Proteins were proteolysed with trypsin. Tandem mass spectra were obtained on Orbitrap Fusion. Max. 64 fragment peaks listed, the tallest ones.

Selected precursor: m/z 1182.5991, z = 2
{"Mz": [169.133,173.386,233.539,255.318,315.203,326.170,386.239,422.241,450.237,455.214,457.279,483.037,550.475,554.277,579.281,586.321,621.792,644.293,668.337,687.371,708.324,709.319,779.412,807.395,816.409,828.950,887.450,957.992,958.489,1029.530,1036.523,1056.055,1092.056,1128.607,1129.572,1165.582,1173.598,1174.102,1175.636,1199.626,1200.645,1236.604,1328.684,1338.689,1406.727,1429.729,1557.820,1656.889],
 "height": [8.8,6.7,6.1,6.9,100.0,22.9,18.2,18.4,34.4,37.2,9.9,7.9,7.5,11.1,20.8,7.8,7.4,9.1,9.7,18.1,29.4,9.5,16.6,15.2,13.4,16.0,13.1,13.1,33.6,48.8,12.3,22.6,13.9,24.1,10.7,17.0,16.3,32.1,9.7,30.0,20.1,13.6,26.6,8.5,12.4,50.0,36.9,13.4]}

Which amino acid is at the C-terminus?
Lysine [K].

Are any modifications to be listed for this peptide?
Yes. What should be reported: cyclisation to pyroglutamate on the N-terminus.

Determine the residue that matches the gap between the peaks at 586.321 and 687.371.
Observed difference: 101.050. Matching residue: threonine (T). Residue mass: 101.048.

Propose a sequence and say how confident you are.
1. [Gln->pyro-Glu]-QAAPVEEVKTEAVAAAETEAAPAK | 0.99

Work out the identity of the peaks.
y3: 315.203
internal PVE: 326.170
y4: 386.239
a5: 422.241
b5: 450.237
internal PVEE: 455.214
y5: 457.279
b6: 579.281
y6: 586.321
b13 2+: 668.337
y7: 687.371
b7: 708.324
y16 2+: 779.412
b8: 807.395
y8: 816.409
y17 2+: 828.950
y9: 887.450
y19 2+: 957.992
y10: 958.489
y11: 1029.530
b10: 1036.523
y21 2+: 1056.055
y12: 1128.607
b11: 1165.582
precursor-H2O 2+: 1173.598
precursor-NH3 2+: 1174.102
y13: 1199.626
b12: 1236.604
y14: 1328.684
b14: 1406.727
y15: 1429.729
y16: 1557.820
y17: 1656.889

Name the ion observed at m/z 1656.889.
The peak at m/z 1656.889 belongs to y17, i.e. the last 17 residues (VKTEAVAAAETEAAPAK), charge 1+.

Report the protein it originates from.
Uncharacterized protein (GPL26_02245, A0AA41FB71, Enterocloster citroniae), residues 30 to 53 (shared; other genes: 1).

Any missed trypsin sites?
1, located after K9.